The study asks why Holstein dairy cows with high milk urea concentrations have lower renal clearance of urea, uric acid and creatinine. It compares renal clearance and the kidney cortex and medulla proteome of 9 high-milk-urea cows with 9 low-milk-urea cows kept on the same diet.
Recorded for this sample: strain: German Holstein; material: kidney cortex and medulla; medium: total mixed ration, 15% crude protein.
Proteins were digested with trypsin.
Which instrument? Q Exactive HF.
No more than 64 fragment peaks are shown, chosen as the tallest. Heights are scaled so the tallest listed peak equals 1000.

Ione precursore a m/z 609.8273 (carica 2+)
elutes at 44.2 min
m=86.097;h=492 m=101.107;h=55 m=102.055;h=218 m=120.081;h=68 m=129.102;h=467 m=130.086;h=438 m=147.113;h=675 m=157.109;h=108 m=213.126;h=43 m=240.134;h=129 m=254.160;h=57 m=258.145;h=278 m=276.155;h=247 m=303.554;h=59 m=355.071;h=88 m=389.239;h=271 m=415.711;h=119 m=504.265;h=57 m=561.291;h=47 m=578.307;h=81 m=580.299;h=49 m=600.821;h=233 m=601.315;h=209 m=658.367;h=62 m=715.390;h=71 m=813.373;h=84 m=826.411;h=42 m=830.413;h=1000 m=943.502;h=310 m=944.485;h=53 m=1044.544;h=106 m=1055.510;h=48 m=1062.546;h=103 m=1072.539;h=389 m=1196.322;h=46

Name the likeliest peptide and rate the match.
RPFSGLGDLEK (firm, 99%)

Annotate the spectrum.
y1 +K = 147.113, y2 +E = 276.155, y3 +L = 389.239, y4 +D = 504.265, y5 +G = 561.291, y10 = 1062.546, b2 +RP = 254.160, b6 = 658.367, b7 +G = 715.390, b8 +D = 830.413, b8^2 = 415.711, b9 +L = 943.502, b10 +E = 1072.539, y1-H2O = 129.102, y1-NH3 = 130.086, y2-H2O = 258.145, y10-H2O = 1044.544, b10-NH3 = 1055.510, precursor-H2O^2 = 600.821, precursor-NH3^2 = 601.315, immonium L/I = 86.097, immonium K = 101.107, immonium E = 102.055, immonium F = 120.081

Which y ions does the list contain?
y1, y2, y3, y4, y5 and y10.